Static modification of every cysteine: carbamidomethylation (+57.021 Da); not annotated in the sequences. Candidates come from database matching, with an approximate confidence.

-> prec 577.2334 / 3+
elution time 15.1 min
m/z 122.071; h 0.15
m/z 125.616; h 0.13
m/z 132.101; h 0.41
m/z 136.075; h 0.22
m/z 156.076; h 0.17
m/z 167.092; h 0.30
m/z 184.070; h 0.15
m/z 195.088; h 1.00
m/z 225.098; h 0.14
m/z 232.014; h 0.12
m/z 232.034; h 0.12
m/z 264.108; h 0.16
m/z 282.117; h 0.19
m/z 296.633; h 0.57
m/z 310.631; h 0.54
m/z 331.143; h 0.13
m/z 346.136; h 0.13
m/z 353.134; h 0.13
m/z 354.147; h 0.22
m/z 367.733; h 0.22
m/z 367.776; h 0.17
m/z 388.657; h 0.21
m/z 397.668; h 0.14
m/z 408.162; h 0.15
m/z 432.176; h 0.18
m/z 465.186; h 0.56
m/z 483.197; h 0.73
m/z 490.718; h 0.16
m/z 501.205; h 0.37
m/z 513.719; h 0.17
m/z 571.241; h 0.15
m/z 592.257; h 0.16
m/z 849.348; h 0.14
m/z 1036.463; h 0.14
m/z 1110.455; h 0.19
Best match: HGSGSGHSSSYGQHGSGSG
Match confidence: 0.90
PTMs: none | Mass error: -3.0 ppm | Matched intensity: 65% | Bond coverage: 8 of 18 | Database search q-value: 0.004 | Precursor neutral mass: 1728.678 Da | Termini: one end was not made by the enzyme
Ion assignments:
136.075: imm. Y
167.092: a2
195.088: b2
225.098: internal HS
264.108: b3-18
282.117: b3
310.631: b7^2
346.136: y5-18
354.147: b8^2
388.657: b9-18^2
397.668: b9^2
408.162: b5-18
432.176: b10-18^2
465.186: b6-18
483.197: b6
501.205: y6
571.241: precursor-18^3
849.348: y9
1110.455: y12

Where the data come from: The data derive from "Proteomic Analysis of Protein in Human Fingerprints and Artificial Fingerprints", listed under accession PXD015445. Species of origin: Homo sapiens. The proteins had been digested by trypsin. Instrument and fragmentation method: Q Exactive, HCD.